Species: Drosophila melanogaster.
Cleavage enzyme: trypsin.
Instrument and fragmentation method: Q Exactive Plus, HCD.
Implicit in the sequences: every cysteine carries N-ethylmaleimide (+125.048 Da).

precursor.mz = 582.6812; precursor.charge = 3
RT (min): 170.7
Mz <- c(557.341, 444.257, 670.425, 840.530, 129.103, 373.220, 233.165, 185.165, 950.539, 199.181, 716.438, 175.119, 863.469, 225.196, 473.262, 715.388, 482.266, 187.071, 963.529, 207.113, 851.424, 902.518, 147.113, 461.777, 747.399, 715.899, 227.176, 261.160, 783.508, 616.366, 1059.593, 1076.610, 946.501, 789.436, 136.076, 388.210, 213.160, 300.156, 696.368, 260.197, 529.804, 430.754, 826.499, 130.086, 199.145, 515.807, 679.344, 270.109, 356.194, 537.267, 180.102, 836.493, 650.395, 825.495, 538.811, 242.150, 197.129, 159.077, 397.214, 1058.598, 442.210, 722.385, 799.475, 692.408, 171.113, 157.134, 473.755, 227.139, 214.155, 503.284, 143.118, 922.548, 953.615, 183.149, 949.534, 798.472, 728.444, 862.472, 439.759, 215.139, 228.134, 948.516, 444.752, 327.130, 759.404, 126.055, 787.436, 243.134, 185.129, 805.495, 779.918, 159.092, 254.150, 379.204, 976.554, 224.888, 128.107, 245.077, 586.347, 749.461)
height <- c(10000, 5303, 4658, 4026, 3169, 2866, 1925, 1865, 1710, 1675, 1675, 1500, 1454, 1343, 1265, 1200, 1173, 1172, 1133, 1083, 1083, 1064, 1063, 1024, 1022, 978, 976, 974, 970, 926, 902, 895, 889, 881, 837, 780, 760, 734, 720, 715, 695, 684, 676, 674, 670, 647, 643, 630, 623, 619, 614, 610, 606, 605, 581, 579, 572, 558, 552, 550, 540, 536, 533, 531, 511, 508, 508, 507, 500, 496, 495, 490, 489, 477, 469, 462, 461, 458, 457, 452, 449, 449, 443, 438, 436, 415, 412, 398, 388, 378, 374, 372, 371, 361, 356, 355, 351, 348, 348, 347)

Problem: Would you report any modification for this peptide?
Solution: No, nothing to report.

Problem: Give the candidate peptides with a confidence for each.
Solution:
- QLKPGDGPIGLILAPTR: 99%

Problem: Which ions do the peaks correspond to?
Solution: 143.118 -> internal IG-CO; 157.134 -> internal LA-CO; 171.113 -> internal IG; 175.119 -> y1; 185.129 -> internal LA; 199.181 -> internal LI-CO; 214.155 -> a2; 227.176 -> internal LI; 242.150 -> b2; 254.150 -> b5-NH3 2+; 270.109 -> internal PGD; 327.130 -> internal PGDG; 356.194 -> y3-NH3; 373.220 -> y3; 388.210 -> b8-H2O 2+; 397.214 -> b8 2+; 444.257 -> y4; 444.752 -> b9-H2O 2+; 473.262 -> b10-H2O 2+; 473.755 -> b10-NH3 2+; 482.266 -> b10 2+; 529.804 -> b11-H2O 2+; 537.267 -> internal PGDGPI; 538.811 -> b11 2+; 557.341 -> y5; 586.347 -> b12-H2O 2+; 670.425 -> y6; 679.344 -> b7-NH3; 696.368 -> b7; 783.508 -> y7; 840.530 -> y8; 946.501 -> b10-NH3; 953.615 -> y9; 963.529 -> b10; 1058.598 -> b11-H2O; 1059.593 -> b11-NH3; 1076.610 -> b11

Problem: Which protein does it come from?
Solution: ATP-dependent RNA helicase DDX42 (DmRH27, Q9VTC1), residues 336 to 352.

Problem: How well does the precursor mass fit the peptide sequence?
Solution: The calculated m/z comes out at 582.6806, for an error of +1.0 ppm.